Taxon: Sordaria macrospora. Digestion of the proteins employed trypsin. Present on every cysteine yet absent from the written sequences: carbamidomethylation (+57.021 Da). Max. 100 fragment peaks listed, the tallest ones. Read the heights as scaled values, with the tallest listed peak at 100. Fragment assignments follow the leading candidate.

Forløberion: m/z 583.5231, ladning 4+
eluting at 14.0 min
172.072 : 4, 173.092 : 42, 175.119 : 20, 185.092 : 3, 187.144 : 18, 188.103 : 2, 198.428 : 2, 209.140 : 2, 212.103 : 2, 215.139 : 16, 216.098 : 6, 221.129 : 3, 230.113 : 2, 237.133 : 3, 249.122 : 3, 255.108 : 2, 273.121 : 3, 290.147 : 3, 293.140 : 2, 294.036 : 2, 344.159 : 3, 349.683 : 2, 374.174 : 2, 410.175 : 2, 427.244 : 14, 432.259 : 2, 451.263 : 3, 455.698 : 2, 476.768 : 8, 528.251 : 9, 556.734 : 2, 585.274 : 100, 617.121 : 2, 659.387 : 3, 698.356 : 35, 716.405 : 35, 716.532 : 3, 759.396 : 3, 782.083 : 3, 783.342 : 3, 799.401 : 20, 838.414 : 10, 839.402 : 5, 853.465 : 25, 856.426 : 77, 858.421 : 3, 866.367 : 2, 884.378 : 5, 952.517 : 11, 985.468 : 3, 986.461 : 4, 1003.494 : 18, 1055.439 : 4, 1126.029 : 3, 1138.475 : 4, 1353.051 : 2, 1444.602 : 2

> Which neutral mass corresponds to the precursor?
2330.063 Da = 4 × (m/z − 1.00728).

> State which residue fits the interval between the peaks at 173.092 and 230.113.
The difference is 57.021, which corresponds to glycine (G), residue mass 57.021.

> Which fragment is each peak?
175.119  y1 +R
290.147  y2 +D
528.251  y4 +TH
585.274  y5 +G
293.140  y5 2+
698.356  y6 +I
349.683  y6 2+
799.401  y7 +T
856.426  y8 +G
1003.494  y9 +F
173.092  b2 +TA
230.113  b3 +G
344.159  b4 +N
273.121  y2-NH3
410.175  y3-NH3
838.414  y8-H2O
839.402  y8-NH3
986.461  y9-NH3
212.103  b3-H2O
172.072  internal GN
187.144  internal TI-CO
188.103  internal NT-CO
215.139  internal TI
216.098  internal NT
221.129  internal TF-CO
249.122  internal TF

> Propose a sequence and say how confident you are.
TAGNTTGTHNTGNTFGTIGTHDR, 99%

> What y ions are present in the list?
y1, y2, y4, y5, y6, y7, y8 and y9.